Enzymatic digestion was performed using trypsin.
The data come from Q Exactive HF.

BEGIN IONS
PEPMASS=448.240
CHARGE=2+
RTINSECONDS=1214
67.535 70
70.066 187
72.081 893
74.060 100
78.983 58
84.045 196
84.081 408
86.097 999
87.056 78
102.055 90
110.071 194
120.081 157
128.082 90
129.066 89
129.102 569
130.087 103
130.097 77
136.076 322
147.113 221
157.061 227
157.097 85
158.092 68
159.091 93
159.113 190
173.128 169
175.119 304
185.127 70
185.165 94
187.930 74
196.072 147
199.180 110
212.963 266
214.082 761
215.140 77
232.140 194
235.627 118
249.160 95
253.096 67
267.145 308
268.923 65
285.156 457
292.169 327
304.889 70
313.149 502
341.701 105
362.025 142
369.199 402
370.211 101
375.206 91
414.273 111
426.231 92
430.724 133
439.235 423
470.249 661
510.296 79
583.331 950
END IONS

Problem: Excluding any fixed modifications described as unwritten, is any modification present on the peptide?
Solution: Yep: formylation on the N-terminus.

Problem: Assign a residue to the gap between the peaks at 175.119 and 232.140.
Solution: The match is glycine (G): gap 57.021, residue mass 57.021.

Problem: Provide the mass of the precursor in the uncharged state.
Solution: 894.465 Da; that is (m/z − 1.00728) times 2.

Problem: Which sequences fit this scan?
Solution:
  [+27.9949]-QGVLTHGR | probable, 90%

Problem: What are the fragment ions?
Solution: 72.081 = imm V | 74.060 = imm T | 84.045 = imm Q-17 | 86.097 = imm L/I | 110.071 = imm H | 129.066 = a1 | 129.102 = int(GV-28) | 157.061 = b1 | 157.097 = int(GV) | 158.092 = y1-17 | 175.119 = y1 | 196.072 = b2-18 | 214.082 = b2 | 215.140 = int(LT) | 232.140 = y2 | 235.627 = y4^2+ | 285.156 = a3 | 292.169 = y5^2+ | 313.149 = b3 | 341.701 = y6^2+ | 369.199 = y3 | 370.211 = y7^2+ | 426.231 = b4 | 439.235 = precursor-18^2+ | 470.249 = y4 | 583.331 = y5

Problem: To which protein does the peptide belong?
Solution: Small ribosomal subunit protein eS6 (RPS6, Q5E995), residues 65 to 72; number of other genes with the same peptide: 2.